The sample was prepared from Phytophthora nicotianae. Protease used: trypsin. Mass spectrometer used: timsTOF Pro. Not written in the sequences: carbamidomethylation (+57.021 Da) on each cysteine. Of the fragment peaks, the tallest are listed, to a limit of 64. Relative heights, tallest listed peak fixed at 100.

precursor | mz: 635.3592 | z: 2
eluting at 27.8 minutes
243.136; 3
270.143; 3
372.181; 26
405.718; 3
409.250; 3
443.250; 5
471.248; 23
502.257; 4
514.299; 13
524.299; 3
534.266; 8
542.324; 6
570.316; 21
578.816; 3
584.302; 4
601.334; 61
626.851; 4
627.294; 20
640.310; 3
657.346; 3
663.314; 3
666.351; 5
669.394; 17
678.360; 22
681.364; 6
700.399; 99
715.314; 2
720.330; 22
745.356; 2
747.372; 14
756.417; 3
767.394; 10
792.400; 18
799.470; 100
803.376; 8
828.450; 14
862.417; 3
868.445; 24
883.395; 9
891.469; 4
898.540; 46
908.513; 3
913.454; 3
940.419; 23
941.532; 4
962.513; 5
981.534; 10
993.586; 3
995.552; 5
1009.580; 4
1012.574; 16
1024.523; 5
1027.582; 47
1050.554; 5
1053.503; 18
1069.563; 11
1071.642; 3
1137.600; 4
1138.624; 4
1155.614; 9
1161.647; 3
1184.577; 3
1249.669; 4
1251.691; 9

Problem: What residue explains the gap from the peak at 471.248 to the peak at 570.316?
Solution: That is a gap of 99.068, so it matches valine (V) (residue mass 99.068).

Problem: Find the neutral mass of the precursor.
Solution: Applying (m/z − 1.00728) × 2 yields 1268.704 Da.

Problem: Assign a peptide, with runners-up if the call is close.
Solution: LEEVVVSPLER - very high

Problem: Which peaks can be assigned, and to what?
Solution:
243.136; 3 [b2]
270.143; 3 [none]
372.181; 26 [b3]
405.718; 3 [none]
409.250; 3 [none]
443.250; 5 [a4]
471.248; 23 [b4]
502.257; 4 [none]
514.299; 13 [y4]
524.299; 3 [none]
534.266; 8 [none]
542.324; 6 [a5]
570.316; 21 [b5]
578.816; 3 [y10²⁺]
584.302; 4 [y5-NH3]
601.334; 61 [y5]
626.851; 4 [precursor-NH3²⁺]
627.294; 20 [none]
640.310; 3 [none]
657.346; 3 [none]
663.314; 3 [none]
666.351; 5 [none]
669.394; 17 [none]
678.360; 22 [none]
681.364; 6 [none]
700.399; 99 [y6]
715.314; 2 [none]
720.330; 22 [none]
745.356; 2 [none]
747.372; 14 [none]
756.417; 3 [b7]
767.394; 10 [none]
792.400; 18 [none]
799.470; 100 [y7]
803.376; 8 [none]
828.450; 14 [none]
862.417; 3 [none]
868.445; 24 [none]
883.395; 9 [none]
891.469; 4 [none]
898.540; 46 [y8]
908.513; 3 [none]
913.454; 3 [none]
940.419; 23 [none]
941.532; 4 [none]
962.513; 5 [none]
981.534; 10 [none]
993.586; 3 [none]
995.552; 5 [none]
1009.580; 4 [y9-H2O]
1012.574; 16 [none]
1024.523; 5 [none]
1027.582; 47 [y9]
1050.554; 5 [none]
1053.503; 18 [none]
1069.563; 11 [none]
1071.642; 3 [none]
1137.600; 4 [none]
1138.624; 4 [y10-H2O]
1155.614; 9 [none]
1161.647; 3 [none]
1184.577; 3 [none]
1249.669; 4 [none]
1251.691; 9 [none]
Probably mixed in: IKVEDAATLAVNPATAYR (3+, m/z 635.01): y6 678.36, y7 792.40, b8 828.45, y8 891.47, b9 941.53, y9 962.51, b10 1012.57